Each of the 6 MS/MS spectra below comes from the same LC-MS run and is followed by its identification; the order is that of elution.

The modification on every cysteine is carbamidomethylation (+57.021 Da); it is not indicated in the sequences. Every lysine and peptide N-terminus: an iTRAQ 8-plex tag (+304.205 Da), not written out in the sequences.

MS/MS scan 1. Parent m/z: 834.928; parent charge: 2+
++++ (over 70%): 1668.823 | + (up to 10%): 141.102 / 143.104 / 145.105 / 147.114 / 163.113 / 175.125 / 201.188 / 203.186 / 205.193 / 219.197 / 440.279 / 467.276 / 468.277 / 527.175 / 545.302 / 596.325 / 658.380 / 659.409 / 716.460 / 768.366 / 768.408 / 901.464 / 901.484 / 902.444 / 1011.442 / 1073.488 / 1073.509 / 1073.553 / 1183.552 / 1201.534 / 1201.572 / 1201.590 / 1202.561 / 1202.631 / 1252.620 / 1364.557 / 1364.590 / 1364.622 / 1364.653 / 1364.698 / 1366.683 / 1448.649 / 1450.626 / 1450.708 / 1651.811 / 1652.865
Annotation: y4 = 545.302; y5 = 658.380; y7 = 901.484; y9 = 1073.509; y10 = 1201.572; b1 = 468.277; b2 = 596.325; b4 = 768.366; b8 = 1252.620; y10-H2O = 1183.552; a1 = 440.279
Top hit: YQGDNELQLER
Estimated confidence: 90%
Chemical formula: C64[13C]7H113N20[15N]O25

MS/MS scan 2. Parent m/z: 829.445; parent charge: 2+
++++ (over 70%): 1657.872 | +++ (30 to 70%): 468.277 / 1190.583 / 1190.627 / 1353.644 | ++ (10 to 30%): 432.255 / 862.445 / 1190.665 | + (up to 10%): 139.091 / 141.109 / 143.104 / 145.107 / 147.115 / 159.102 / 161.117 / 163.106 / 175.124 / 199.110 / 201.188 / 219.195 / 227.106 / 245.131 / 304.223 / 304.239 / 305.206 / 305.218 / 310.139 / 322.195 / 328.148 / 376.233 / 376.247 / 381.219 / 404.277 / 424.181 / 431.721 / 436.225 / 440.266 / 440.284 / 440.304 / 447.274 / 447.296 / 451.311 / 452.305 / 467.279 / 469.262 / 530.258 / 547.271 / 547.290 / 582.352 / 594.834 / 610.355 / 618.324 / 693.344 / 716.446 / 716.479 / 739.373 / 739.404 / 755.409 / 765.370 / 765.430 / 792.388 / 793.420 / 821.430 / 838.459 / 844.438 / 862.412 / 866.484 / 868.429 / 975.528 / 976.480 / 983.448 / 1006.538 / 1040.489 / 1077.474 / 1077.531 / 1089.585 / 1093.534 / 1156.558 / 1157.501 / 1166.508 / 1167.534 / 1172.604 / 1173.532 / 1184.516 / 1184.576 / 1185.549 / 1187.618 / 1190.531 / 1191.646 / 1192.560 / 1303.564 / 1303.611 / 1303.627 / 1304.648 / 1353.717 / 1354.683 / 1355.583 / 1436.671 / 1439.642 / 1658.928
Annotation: y3 = 436.225; y5 = 693.344; y6 = 792.388; y8 = 1006.538; y9++ = 547.290; y10 = 1190.627; b1 = 468.277; b4 = 765.430; b5 = 866.484; y4-H2O = 547.271; y10-H2O = 1172.604; a1 = 440.284
Top hit: YPSLTVQENFR
Estimated confidence: 99%
Chemical formula: C68[13C]7H116N19[15N]O22

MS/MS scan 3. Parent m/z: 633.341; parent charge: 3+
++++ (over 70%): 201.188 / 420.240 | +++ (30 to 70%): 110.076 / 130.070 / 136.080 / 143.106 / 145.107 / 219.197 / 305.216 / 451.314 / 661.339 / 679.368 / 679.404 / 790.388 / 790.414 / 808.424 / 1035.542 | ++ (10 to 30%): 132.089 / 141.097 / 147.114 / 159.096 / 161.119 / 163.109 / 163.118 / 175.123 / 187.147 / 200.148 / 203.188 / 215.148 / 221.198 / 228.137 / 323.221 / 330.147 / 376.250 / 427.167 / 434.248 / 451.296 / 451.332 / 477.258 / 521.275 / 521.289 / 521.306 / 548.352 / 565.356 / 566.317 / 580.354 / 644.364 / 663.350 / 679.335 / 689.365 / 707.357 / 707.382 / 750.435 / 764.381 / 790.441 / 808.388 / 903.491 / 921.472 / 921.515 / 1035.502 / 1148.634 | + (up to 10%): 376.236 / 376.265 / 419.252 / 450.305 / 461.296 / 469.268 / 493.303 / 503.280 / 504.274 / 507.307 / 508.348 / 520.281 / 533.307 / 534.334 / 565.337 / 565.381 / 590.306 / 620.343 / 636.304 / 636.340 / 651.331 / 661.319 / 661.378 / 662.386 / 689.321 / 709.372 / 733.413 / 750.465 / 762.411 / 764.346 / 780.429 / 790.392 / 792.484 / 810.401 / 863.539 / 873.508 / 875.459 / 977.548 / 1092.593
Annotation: y1 = 451.314; y2 = 565.356; y3 = 679.404; y4 = 750.435; y5 = 863.539; b1 = 420.240; b2 = 521.289; b3 = 707.357; b4 = 808.424; b5 = 921.515; b6 = 1035.542; b7 = 1148.634; y3-NH3 = 662.386; y4-NH3 = 733.413; b2-H2O = 503.280; b3-H2O = 689.365; b4-H2O = 790.414; b5-H2O = 903.491; a3 = 679.368; cleaved tag = 305.216
Top hit: DTWTINLANNK
Estimated confidence: 99%
Chemical formula: C70[13C]14H136N22[15N]2O25

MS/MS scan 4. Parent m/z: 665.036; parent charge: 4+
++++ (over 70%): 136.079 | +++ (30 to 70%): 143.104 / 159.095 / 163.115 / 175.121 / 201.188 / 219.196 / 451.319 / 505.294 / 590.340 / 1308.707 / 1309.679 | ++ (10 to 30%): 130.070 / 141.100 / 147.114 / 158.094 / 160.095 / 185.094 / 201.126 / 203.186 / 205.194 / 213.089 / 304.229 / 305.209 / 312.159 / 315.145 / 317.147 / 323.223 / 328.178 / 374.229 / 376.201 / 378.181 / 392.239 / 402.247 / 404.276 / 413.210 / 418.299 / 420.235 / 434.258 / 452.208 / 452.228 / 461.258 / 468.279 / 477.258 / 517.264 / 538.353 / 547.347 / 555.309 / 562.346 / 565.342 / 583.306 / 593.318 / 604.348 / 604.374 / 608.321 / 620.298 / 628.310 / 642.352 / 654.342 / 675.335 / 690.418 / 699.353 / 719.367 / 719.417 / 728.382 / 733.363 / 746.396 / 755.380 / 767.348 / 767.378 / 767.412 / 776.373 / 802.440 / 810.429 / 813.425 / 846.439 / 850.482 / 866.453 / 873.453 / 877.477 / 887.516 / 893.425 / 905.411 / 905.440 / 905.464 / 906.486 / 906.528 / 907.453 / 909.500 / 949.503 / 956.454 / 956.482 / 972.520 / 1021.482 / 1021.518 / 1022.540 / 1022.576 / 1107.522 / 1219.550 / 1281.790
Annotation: y1 = 175.121; y4 = 452.228; y6 = 608.321; y7 = 755.380; y10 = 956.454; b1 = 392.239; b3 = 642.352; b4 = 699.353; b10 = 1219.550; y1-NH3 = 158.094; y3-NH3 = 378.181; b2-H2O = 461.258; Y immonium = 136.079
Top hit: SSYGGGYGDAYDGFGGSFGVGGYR
Estimated confidence: 90%
Chemical formula: C112[13C]7H161N30[15N]O39

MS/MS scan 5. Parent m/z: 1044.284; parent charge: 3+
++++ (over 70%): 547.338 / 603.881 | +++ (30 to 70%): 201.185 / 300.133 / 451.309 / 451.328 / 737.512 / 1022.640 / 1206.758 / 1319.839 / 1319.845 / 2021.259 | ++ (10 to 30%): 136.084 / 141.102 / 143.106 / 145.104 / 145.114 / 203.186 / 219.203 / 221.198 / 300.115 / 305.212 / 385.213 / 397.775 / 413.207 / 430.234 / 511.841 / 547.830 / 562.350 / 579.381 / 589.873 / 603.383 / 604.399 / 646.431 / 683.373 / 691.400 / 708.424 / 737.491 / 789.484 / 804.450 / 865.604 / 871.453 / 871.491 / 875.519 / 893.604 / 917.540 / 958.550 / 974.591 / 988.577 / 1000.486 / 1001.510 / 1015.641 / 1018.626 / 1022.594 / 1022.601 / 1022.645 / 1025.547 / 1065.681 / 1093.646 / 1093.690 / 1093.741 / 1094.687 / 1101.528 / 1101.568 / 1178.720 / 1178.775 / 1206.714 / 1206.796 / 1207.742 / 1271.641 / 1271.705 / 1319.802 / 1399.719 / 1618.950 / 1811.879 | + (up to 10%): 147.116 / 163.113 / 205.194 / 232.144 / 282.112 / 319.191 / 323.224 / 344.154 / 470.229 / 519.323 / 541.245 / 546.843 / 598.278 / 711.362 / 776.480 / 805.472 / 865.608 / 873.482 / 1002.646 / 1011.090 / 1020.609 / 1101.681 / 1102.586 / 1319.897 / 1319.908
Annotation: y2 = 579.381; y3 = 708.424; y4 = 871.491; y6 = 1101.568; y9 = 1399.719; b1 = 737.512; b2++ = 397.775; b3 = 893.604; b4 = 1022.645; b5 = 1093.690; b5++ = 547.338; b6 = 1206.758; b6++ = 603.881; b7 = 1319.845; b10 = 1618.950; y2-NH3 = 562.350; y3-NH3 = 691.400; a3 = 865.608; a5 = 1065.681; a6 = 1178.775; int(PSDLQG) = 598.278; cleaved tag = 305.212
Top hit: KGVEALIPSDLQGLTEYEQK
Estimated confidence: 99%
Chemical formula: C119[13C]21H232N33[15N]3O43

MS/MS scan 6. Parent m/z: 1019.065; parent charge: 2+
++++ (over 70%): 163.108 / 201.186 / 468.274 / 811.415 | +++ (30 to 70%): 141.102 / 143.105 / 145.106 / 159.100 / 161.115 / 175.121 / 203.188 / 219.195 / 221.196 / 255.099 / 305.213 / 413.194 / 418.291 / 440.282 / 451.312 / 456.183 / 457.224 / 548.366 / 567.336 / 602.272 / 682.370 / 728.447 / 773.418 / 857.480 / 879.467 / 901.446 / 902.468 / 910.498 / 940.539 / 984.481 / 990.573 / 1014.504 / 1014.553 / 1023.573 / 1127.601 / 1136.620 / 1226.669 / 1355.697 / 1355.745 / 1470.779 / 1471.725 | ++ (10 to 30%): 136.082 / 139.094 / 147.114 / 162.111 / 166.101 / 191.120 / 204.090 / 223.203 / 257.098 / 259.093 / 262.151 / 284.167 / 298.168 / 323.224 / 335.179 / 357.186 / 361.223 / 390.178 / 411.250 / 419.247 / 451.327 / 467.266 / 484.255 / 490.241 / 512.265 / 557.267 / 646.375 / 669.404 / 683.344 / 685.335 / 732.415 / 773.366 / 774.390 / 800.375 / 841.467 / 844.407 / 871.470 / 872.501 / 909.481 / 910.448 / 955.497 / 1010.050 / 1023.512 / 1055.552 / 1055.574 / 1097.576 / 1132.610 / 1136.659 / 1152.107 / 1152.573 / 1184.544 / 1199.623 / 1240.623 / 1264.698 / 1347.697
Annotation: y1 = 175.121; y2 = 262.151; y3 = 361.223; y8 = 901.446; y9 = 1014.553; y10 = 1127.601; y11 = 1226.669; y12 = 1355.745; y13 = 1470.779; b1 = 468.274; b2 = 567.336; b3 = 682.370; b4 = 811.415; b5 = 910.498; b6 = 1023.573; b7 = 1136.659; b9 = 1264.698; a1 = 440.282; prec-H2O++ = 1010.050; cleaved tag = 305.213
Top hit: YVDEVIIGAPWEVSR
Estimated confidence: 99%
Chemical formula: C87[13C]7H145N22[15N]O27

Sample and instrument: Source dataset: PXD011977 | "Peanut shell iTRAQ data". This one is from Arachis hypogaea. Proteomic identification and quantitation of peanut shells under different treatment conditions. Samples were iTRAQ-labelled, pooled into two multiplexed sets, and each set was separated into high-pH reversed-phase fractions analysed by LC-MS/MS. Sample details: run type: fraction series; material: shell; extract: high-pH reversed-phase peptide fraction; itraq channels: mixed treatment conditions. Proteins were cut into peptides with trypsin. Analysis was carried out on TripleTOF 5600.